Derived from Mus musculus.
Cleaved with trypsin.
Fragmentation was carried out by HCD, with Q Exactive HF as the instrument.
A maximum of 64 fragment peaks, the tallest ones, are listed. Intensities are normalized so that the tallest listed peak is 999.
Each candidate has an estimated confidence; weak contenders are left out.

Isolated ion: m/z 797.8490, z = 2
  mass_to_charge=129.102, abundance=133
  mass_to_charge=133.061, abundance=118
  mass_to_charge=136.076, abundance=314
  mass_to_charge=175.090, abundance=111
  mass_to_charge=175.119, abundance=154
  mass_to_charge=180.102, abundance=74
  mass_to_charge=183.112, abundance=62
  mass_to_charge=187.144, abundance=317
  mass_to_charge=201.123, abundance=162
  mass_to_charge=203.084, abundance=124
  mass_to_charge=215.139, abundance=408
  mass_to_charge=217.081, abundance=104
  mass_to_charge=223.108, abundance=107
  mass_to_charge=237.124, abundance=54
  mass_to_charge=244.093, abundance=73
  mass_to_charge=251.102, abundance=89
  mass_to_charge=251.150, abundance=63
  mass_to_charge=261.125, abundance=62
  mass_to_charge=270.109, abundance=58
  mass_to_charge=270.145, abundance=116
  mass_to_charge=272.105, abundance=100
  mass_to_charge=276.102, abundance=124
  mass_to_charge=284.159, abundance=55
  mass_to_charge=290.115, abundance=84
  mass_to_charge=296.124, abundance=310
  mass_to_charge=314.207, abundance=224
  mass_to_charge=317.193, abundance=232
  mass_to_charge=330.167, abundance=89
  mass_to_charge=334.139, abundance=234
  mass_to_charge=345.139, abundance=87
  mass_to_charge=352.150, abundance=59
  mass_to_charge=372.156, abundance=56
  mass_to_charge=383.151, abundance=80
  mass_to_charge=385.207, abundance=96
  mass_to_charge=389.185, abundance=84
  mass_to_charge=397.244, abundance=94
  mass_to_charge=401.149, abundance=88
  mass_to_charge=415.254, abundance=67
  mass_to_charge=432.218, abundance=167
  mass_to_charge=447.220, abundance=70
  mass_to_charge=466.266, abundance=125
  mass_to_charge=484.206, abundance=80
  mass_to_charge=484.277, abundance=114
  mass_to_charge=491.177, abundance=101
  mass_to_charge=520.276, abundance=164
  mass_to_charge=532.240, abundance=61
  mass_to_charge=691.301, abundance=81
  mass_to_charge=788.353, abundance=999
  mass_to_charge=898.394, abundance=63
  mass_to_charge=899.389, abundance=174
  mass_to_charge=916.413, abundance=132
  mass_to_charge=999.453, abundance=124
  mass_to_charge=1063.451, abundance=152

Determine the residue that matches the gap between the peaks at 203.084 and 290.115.
Difference 87.031, in line with serine (S) (residue mass 87.032).

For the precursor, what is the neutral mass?
The calculation (m/z − 1.00728) × 2 returns 1593.683 Da.

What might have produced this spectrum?
MASELM[Oxidation]QPSGDDAAR, high, 99%

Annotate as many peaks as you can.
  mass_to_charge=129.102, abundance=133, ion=unassigned
  mass_to_charge=133.061, abundance=118, ion=unassigned
  mass_to_charge=136.076, abundance=314, ion=unassigned
  mass_to_charge=175.090, abundance=111, ion=a2
  mass_to_charge=175.119, abundance=154, ion=y1
  mass_to_charge=180.102, abundance=74, ion=unassigned
  mass_to_charge=183.112, abundance=62, ion=unassigned
  mass_to_charge=187.144, abundance=317, ion=unassigned
  mass_to_charge=201.123, abundance=162, ion=unassigned
  mass_to_charge=203.084, abundance=124, ion=b2
  mass_to_charge=215.139, abundance=408, ion=unassigned
  mass_to_charge=217.081, abundance=104, ion=unassigned
  mass_to_charge=223.108, abundance=107, ion=unassigned
  mass_to_charge=237.124, abundance=54, ion=unassigned
  mass_to_charge=244.093, abundance=73, ion=unassigned
  mass_to_charge=251.102, abundance=89, ion=unassigned
  mass_to_charge=251.150, abundance=63, ion=unassigned
  mass_to_charge=261.125, abundance=62, ion=unassigned
  mass_to_charge=270.109, abundance=58, ion=unassigned
  mass_to_charge=270.145, abundance=116, ion=unassigned
  mass_to_charge=272.105, abundance=100, ion=b3-18
  mass_to_charge=276.102, abundance=124, ion=unassigned
  mass_to_charge=284.159, abundance=55, ion=unassigned
  mass_to_charge=290.115, abundance=84, ion=b3
  mass_to_charge=296.124, abundance=310, ion=unassigned
  mass_to_charge=314.207, abundance=224, ion=unassigned
  mass_to_charge=317.193, abundance=232, ion=y3
  mass_to_charge=330.167, abundance=89, ion=internal SEL
  mass_to_charge=334.139, abundance=234, ion=unassigned
  mass_to_charge=345.139, abundance=87, ion=unassigned
  mass_to_charge=352.150, abundance=59, ion=unassigned
  mass_to_charge=372.156, abundance=56, ion=unassigned
  mass_to_charge=383.151, abundance=80, ion=unassigned
  mass_to_charge=385.207, abundance=96, ion=unassigned
  mass_to_charge=389.185, abundance=84, ion=internal LM[Oxidation]Q
  mass_to_charge=397.244, abundance=94, ion=unassigned
  mass_to_charge=401.149, abundance=88, ion=b4-18
  mass_to_charge=415.254, abundance=67, ion=unassigned
  mass_to_charge=432.218, abundance=167, ion=y4
  mass_to_charge=447.220, abundance=70, ion=unassigned
  mass_to_charge=466.266, abundance=125, ion=unassigned
  mass_to_charge=484.206, abundance=80, ion=unassigned
  mass_to_charge=484.277, abundance=114, ion=unassigned
  mass_to_charge=491.177, abundance=101, ion=unassigned
  mass_to_charge=520.276, abundance=164, ion=unassigned
  mass_to_charge=532.240, abundance=61, ion=b5
  mass_to_charge=691.301, abundance=81, ion=y7
  mass_to_charge=788.353, abundance=999, ion=y8
  mass_to_charge=898.394, abundance=63, ion=y9-18
  mass_to_charge=899.389, abundance=174, ion=y9-17
  mass_to_charge=916.413, abundance=132, ion=y9
  mass_to_charge=999.453, abundance=124, ion=y10-64
  mass_to_charge=1063.451, abundance=152, ion=y10

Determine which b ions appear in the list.
b2, b3 and b5.

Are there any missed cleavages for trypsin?
No missed sites.

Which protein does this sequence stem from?
Delta(3,5)-Delta(2,4)-dienoyl-CoA isomerase, mitochondrial (Ech1, O35459), residues 122 to 136.